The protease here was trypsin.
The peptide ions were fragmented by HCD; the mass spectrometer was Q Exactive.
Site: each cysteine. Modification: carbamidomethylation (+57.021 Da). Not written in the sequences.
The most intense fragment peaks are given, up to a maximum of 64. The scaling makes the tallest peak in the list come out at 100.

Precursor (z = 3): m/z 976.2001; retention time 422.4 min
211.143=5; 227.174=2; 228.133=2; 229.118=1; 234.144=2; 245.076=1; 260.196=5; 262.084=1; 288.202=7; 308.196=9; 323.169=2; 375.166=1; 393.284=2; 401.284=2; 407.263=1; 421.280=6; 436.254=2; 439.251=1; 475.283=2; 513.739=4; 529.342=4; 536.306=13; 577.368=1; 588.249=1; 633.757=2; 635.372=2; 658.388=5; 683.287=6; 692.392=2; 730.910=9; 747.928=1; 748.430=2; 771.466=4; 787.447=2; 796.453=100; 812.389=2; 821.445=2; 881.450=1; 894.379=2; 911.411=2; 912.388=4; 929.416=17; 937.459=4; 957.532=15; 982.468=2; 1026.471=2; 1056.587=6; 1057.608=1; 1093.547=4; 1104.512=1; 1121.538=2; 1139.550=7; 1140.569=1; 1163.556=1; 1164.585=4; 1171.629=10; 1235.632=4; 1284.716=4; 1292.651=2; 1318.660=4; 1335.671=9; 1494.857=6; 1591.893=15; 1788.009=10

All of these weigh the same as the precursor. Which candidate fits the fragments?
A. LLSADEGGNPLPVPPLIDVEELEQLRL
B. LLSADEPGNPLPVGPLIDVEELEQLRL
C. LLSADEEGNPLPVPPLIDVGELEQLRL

The answer is LLSADEEGNPLPVPPLIDVGELEQLRL, option C. Matched b and y ions by option: 7 for A, 6 for B and 19 for C.

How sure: confident
Labelled peaks: 211.143 (int PL), 227.174 (b2), 229.118 (int ID), 245.076 (int DE), 288.202 (y2), 308.196 (int PLP), 401.284 (y3), 407.263 (int PLPV), 421.280 (int PPLI), 439.251 (int PLID), 529.342 (y4), 536.306 (int PPLID), 635.372 (int PPLIDV), 658.388 (y5), 747.928 (y13 2+), 748.430 (y13 2+ iso1), 771.466 (y6), 787.447 (y14-H2O 2+), 796.453 (y14 2+), 911.411 (b9-H2O), 912.388 (b9-NH3), 929.416 (b9), 957.532 (y8), 1026.471 (b10), 1056.587 (y9), 1121.538 (b11-H2O), 1139.550 (b11), 1171.629 (y10), 1284.716 (y11), 1318.660 (b13-NH3), 1335.671 (b13), 1494.857 (y13), 1591.893 (y14), 1788.009 (y16)